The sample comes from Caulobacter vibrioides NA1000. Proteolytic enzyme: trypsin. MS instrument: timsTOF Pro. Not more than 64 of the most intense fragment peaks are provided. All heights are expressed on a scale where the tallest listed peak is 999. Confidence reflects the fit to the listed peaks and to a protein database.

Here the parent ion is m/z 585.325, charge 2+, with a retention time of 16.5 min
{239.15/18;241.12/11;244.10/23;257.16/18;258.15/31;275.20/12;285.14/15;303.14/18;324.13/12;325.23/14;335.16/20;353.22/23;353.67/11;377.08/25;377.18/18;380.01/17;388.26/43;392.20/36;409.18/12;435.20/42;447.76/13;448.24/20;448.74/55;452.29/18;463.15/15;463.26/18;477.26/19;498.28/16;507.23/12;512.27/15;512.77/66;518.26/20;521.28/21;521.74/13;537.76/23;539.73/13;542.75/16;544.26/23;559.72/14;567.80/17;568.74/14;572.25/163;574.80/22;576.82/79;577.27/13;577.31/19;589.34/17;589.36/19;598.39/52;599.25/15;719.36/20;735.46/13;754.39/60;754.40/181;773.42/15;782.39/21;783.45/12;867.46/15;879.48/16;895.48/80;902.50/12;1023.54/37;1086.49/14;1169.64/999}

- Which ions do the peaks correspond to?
  y3 at 388.26 | y5 at 598.39 | y6 at 735.46 | b3 at 435.20 | b4 at 572.25 | b5(2+) at 335.16 | b6 at 782.39 | b7 at 895.48 | b7(2+) at 448.24 | b8 at 1023.54 | b8(2+) at 512.27 | y2-H2O at 257.16 | y2-NH3 at 258.15 | b2-NH3 at 303.14 | a4 at 544.26 | a6 at 754.40 | parent-NH3(2+) at 576.82 | parent at 1169.64

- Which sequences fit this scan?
  YRDHPLLQK
Conf.: 99%

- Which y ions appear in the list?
  y3, y5 and y6.

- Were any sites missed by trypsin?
  Missed cleavage count: 1; located after R2.

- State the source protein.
  Dimeric ferredoxin-like protein (CCNA_02350, A0A0H3C9L3), residues 104 to 112.

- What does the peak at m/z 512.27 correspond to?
  m/z 512.27 is due to b8(2+), that is, the first 8 residues (YRDHPLLQ), charge 2+.